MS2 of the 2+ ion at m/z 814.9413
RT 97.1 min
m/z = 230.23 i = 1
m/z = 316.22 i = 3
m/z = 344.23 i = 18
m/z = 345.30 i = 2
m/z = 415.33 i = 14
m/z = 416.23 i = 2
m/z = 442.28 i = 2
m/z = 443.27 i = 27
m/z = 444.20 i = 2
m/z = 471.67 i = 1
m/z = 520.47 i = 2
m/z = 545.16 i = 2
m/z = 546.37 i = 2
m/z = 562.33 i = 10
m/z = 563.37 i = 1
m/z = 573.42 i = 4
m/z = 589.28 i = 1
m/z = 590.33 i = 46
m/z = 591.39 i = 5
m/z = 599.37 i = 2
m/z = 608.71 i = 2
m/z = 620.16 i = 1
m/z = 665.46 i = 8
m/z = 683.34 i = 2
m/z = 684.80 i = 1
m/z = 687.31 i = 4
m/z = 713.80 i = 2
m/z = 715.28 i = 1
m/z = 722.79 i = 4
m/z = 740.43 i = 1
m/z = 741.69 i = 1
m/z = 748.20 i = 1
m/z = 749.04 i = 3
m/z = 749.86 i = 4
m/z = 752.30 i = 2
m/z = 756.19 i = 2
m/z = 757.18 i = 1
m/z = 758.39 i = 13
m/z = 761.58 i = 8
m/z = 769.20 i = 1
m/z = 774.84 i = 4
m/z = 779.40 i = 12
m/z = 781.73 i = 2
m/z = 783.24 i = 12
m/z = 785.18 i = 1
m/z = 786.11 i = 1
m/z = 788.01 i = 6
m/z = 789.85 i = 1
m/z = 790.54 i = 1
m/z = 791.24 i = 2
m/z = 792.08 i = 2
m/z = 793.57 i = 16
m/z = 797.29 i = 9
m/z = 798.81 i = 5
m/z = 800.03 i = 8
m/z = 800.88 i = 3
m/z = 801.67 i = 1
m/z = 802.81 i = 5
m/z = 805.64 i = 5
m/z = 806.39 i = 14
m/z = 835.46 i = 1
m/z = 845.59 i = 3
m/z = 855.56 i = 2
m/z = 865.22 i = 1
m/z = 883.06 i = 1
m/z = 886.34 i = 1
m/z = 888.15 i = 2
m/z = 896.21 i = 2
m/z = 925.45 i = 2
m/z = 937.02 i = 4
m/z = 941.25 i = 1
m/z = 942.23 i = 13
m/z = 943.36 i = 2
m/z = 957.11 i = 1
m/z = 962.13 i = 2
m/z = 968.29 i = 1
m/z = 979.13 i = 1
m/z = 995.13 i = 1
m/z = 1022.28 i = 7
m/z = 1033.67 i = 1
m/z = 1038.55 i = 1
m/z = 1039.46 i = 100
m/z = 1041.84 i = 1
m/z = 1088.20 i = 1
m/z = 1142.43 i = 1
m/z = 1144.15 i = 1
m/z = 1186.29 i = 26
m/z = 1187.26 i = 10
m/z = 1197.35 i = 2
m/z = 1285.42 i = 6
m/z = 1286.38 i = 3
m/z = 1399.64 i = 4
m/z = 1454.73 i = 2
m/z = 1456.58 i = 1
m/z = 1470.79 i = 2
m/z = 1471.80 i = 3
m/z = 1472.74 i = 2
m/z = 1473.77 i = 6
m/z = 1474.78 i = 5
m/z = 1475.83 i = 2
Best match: (tmt)-NVFPPPSQTWAR, 99%
Monoisotopic mass: 1627.8674 Da
Mass error: +0.4 ppm
Intensity explained: 53%
Bond coverage: 4 of 11
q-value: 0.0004
From protein: Disintegrin and metalloproteinase domain-containing protein 12 (ADAM12, O43184)
Taxon: Homo sapiens
Marked peaks: 316.22: a1, 344.23: b1, 415.33: a2, 443.27: b2, 444.20: b2 isotope, 562.33: a3, 573.42: b3-NH3, 590.33: b3, 591.39: b3 isotope, 687.31: b4, 942.23: y8, 943.36: y8 isotope, 1039.46: y9, 1186.29: y10, 1187.26: y10 isotope, 1285.42: y11, 1286.38: y11 isotope

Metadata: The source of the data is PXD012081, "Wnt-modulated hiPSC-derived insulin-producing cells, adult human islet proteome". Sample: Homo sapiens. Conditions of this sample: run type: fraction series; material: hiPSC-derived pancreatic endocrine cells and adult pancreatic islets (mixed in TMT pool); extract: basic pH reversed-phase peptide fraction. enzyme=trypsin. Instrument and fragmentation method: Orbitrap Fusion, CID. Low-resolution MS/MS; allow 0.5 m/z on fragment masses.